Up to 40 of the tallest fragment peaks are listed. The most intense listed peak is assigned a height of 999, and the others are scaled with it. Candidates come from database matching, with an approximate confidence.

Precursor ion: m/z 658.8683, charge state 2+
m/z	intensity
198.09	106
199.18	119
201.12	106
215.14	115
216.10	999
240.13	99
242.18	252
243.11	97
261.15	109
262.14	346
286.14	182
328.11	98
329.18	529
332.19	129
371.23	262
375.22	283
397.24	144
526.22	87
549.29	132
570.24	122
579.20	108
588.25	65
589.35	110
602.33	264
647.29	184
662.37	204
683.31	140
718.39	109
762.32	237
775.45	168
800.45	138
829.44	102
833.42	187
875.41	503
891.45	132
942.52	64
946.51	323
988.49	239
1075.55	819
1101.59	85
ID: IKELDETIIDK
Assignment confidence: 0.99
Precursor error: -1.1 ppm; Matched intensity: 36%; Backbone bonds with an ion: 8 of 10; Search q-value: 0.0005
Peaks accounted for: 242.18 b2 | 262.14 y2 | 371.23 b3 | 375.22 y3 | 589.35 y5 | 602.33 y10++ | 718.39 y6 | 833.42 y7 | 942.52 b8 | 946.51 y8 | 1075.55 y9

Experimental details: Peptides were produced with trypsin as the protease. Acquisition: HCD on Q Exactive.